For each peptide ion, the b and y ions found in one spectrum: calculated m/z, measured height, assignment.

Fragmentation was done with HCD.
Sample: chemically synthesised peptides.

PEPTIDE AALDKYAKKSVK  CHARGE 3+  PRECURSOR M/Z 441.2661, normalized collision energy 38
143.081	55	b2
147.113	75	y1
246.181	18	y2
256.166	5	b3
333.213	47	y3
412.255	10	y7 2+
461.308	44	y4
476.303	32	y8 2+
533.816	45	y9 2+
589.403	31	y5
590.358	18	y10 2+
625.877	8	y11 2+
660.440	78	y6
662.351	7	b6
823.504	100	y7
951.599	14	y8
1066.625	17	y9

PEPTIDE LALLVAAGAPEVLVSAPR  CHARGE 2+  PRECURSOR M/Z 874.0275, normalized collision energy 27
175.119	1	y1
185.128	7	b2
272.172	9	y2
298.213	39	b3
343.209	6	y3
411.297	30	b4
430.241	14	y4
484.282	1	y9 2+
510.365	23	b5
529.309	6	y5
581.402	23	b6
583.830	1	y12 2+
619.349	1	y13 2+
642.393	5	y6
652.439	19	b7
668.883	2	y14 2+
709.461	17	b8
725.425	2	y15 2+
741.462	3	y7
780.498	22	b9
781.967	1	y16 2+
870.504	1	y8
967.557	100	y9
1006.593	1	b11
1038.594	24	y10
1095.616	84	y11
1105.662	1	b12
1166.653	45	y12
1218.746	1	b13
1237.690	60	y13
1317.814	1	b14
1336.758	20	y14
1449.842	2	y15

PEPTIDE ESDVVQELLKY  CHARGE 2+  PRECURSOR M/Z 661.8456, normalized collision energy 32
182.081	22	y1
217.082	11	b2
310.176	100	y2
332.109	52	b3
397.226	1	y6 2+
423.260	28	y3
431.177	23	b4
446.761	2	y7 2+
530.246	7	b5
536.344	16	y4
658.304	5	b6
665.387	26	y5
787.347	8	b7
793.445	46	y6
892.514	73	y7
900.431	6	b8
991.582	11	y8
1013.515	1	b9
1106.609	13	y9
1193.641	4	y10

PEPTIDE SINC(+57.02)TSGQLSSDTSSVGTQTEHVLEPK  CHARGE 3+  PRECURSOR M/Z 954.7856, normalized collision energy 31
147.113	7	y1
201.123	38	b2
244.166	100	y2
315.166	30	b3
373.208	13	y3
475.197	7	b4
486.292	13	y4
585.361	16	y5
619.822	6	y11 2+
722.420	15	y6
806.912	7	y15 2+
848.357	5	b8
907.942	6	y17 2+
951.458	22	y18 2+
1008.000	16	y19 2+
1080.568	7	y9
1100.540	8	y21 2+
1144.056	14	y22 2+
1181.616	18	y10
1194.580	6	y23 2+
1238.638	61	y11
1337.706	6	y12
1424.738	7	y13
1511.770	13	y14
1612.818	5	y15

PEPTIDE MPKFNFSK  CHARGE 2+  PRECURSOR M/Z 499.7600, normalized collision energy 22
147.113	10	y1
229.101	8	b2
234.145	5	y2
357.195	7	b3
381.213	1	y3
385.713	76	y6 2+
434.240	100	y7 2+
495.256	4	y4
504.264	3	b4
618.307	1	b5
642.325	22	y5
765.375	4	b6
770.420	31	y6
852.407	11	b7
867.472	55	y7

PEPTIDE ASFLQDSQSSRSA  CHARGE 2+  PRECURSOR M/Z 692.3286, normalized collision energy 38
159.076	9	b2
177.087	3	y2
306.145	26	b3
333.188	9	y3
419.229	7	b4
420.220	16	y4
507.252	33	y5
547.287	2	b5
635.311	18	y6
722.343	93	y7
837.370	90	y8
965.428	100	y9
1078.512	34	y10
1225.581	7	y11